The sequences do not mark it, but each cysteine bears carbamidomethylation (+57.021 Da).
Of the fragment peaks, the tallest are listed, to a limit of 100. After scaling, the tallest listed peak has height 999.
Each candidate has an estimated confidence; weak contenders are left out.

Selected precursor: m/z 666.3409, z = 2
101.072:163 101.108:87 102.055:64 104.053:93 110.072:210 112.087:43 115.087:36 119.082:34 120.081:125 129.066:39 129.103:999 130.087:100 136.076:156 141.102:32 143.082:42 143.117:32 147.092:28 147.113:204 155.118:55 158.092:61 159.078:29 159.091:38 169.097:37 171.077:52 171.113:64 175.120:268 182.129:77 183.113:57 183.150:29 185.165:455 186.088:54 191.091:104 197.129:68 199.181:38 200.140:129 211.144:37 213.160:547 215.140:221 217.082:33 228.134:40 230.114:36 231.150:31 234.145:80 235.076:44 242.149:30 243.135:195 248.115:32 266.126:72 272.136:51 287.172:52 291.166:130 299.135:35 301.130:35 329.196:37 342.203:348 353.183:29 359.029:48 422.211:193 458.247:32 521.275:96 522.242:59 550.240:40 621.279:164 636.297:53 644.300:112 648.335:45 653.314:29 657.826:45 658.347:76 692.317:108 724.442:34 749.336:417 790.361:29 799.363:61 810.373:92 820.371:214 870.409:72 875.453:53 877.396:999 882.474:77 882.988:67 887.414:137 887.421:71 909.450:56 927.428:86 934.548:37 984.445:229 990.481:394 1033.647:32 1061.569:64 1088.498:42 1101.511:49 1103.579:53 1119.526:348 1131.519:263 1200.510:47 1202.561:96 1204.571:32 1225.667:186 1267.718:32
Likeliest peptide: VLEIGAGAAQCSR
Match confidence: near certain
Mods: only the fixed ones
Elemental formula: C54H94N18O19S
Error: +0.7 ppm
Share of listed intensity explained: 41%
Backbone bonds with an ion: 9 of 12
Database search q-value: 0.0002
Protein: Sarcosine/dimethylglycine N-methyltransferase (SRIMR7_31190, A0ABY3ZB26)
Location: 73-85
Order not fixed by the main ion series: V1-L2, Q10-S12
Peak annotations: 101.072 immonium Q, 102.055 immonium E, 112.087 immonium R-NH3, 158.092 y1-NH3, 175.120 y1, 185.165 a2, 186.088 int. GAG, 213.160 b2, 242.149 int. IGA, 342.203 b3, 550.240 y4, 621.279 y5, 657.826 p-NH3^2, 692.317 y6, 749.336 y7, 820.371 y8, 877.396 y9, 990.481 y10, 1101.511 y11-H2O, 1119.526 y11

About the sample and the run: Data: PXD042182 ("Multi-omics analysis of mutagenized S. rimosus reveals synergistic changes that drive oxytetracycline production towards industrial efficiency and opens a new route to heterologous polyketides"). Sample source (organism): Streptomyces rimosus subsp. rimosus. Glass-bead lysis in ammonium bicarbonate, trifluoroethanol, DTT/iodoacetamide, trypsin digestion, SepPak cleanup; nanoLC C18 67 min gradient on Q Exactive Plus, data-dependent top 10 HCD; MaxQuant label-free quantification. Conditions of this sample: material: cells. The proteins had been digested by trypsin. Charge deconvolution was applied to those fragments whose charge was readable.